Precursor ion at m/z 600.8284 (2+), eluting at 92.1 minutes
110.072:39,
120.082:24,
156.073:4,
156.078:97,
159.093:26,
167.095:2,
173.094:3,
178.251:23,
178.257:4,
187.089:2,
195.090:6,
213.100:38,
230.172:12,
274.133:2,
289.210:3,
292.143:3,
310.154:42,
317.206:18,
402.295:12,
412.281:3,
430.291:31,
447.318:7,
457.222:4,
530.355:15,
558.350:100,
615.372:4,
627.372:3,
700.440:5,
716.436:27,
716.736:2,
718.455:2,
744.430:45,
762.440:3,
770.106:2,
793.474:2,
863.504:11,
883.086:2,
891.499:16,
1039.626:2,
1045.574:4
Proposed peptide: [+229.1629]-SIQWFPGH - confident
Mass error: +11.0 ppm
Bonds covered: 7 of 7
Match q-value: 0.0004
Protein: Ribosome biogenesis GTPase A (Dhaf_3753, B8FRK9)
Residues: 2-9
Cleavage: one end was not made by the enzyme
Residues the ladder does not order: none
Peak identities: 156.078 y1, 213.100 y2, 310.154 y3, 457.222 y4, 317.206 b1, 430.291 b2, 558.350 b3, 744.430 b4, 891.499 b5, 1045.574 b7, 195.090 y2-H2O, 292.143 y3-H2O, 412.281 b2-H2O, 289.210 a1, 402.295 a2, 530.355 a3, 716.436 a4, 863.504 a5, 110.072 H immonium, 120.082 F immonium, 159.093 W immonium, 230.172 tag ion

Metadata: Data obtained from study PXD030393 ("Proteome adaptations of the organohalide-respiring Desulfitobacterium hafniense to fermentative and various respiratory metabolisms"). The sample originates from Desulfitobacterium hafniense DCB-2. Recorded for this sample: strain: DCB-2; material: cells; extract: OFF-Gel peptide fraction; fraction: 10. Cleavage enzyme: trypsin. Instrument: Orbitrap Fusion Lumos; fragmentation: HCD.